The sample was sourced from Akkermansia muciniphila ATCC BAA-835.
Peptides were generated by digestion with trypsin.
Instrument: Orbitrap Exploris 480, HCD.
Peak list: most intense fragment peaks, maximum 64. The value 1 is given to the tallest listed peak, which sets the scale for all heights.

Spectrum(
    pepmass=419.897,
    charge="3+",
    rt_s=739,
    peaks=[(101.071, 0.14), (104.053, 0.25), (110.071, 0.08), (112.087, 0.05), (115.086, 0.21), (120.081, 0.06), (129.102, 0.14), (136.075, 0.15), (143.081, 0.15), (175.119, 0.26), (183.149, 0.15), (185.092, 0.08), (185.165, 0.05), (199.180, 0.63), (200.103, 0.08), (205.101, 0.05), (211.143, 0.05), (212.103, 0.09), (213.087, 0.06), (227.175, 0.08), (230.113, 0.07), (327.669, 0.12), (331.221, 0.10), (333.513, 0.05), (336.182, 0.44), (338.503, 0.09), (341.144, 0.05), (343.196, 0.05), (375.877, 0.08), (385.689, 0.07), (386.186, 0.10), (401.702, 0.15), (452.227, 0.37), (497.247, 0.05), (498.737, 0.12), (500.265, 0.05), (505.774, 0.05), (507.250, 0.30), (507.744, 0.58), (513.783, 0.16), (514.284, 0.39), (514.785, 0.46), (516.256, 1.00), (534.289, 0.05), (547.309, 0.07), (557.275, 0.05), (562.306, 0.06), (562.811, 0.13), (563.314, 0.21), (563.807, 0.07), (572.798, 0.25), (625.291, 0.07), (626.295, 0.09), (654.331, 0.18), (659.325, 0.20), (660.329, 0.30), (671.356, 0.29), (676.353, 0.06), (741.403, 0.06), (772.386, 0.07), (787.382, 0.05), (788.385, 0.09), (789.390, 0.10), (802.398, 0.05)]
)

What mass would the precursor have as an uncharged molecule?
Multiplying (m/z − 1.00728) by 3 gives a neutral mass of 1256.669 Da.

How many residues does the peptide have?
11 residues.

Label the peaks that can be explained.
y1 +R: 175.119
y2 +R: 331.221
y6: 671.356
y6++: 336.182
y7 +M: 802.398
y7++: 401.702
y8++ +T: 452.227
y9++ +Q: 516.256
y10++ +I: 572.798
b2 +LI: 227.175
b7: 741.403
y5-NH3: 557.275
y6-NH3: 654.331
y6-NH3++: 327.669
y9-H2O++: 507.250
y9-NH3++: 507.744
a2: 199.180
int PGG: 212.103
int QT: 230.113
int PGGE: 341.144
int IQT: 343.196
int PGGER: 497.247
imm Q: 101.071
imm M: 104.053
imm R-NH3: 112.087

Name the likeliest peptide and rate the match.
LIQTMPGGERR (confidence 0.99)

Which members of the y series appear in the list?
y1, y2, y6, y7, y8, y9 and y10.

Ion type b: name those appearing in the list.
b2 and b7.